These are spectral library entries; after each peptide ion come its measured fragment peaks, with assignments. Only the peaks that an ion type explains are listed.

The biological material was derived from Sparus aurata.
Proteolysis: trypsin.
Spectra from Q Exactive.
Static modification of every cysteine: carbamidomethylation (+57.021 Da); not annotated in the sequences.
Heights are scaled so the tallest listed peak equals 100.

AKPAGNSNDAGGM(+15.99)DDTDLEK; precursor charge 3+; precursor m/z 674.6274
147.113 44 y1
200.140 68 b2
226.119 17 internal PAG
258.145 32 y2-H2O
276.155 27 y2
340.163 32 internal PAGN
389.240 46 y3
605.315 51 y5
626.328 20 b7
720.343 44 y6
817.363 19 y7-H2O
835.369 100 y7
855.396 59 b9
926.432 22 b10
1032.451 61 y10-CH4SO
1096.452 78 y10
1167.494 24 y11
ID confidence: confident